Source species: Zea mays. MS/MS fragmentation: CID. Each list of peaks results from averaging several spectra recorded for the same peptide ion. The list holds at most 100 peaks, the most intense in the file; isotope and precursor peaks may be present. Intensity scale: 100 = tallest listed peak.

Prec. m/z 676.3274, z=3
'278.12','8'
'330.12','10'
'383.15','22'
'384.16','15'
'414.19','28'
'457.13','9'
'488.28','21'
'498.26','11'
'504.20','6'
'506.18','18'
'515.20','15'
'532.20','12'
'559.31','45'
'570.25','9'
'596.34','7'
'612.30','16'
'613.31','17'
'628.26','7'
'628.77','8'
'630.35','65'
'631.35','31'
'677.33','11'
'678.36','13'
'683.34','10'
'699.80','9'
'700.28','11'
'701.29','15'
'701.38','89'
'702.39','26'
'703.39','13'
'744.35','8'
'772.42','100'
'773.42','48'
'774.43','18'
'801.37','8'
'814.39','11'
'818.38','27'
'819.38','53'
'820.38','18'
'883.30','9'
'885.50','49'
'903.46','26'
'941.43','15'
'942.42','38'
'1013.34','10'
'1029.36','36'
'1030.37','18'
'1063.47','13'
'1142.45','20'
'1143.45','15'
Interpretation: GADDNDDPTQLIAAAAAAAQK
Assignment confidence: 0.90
Modified residues: none; Theoretical neutral mass: 2025.9603 Da; Cleavages seen: 7 of 20
Identified fragments:
772.42 y9
701.38 y8
630.35 y7
885.50 y10
773.42 y9 13C
559.31 y6
1029.36 b10
631.35 y7 13C
702.39 y8 13C
488.28 y5
1142.45 b11
774.43 y9 13C2
1030.37 b10 13C
1143.45 b11 13C
941.43 y19-NH3++
703.39 y8 13C2
883.30 b9-H2O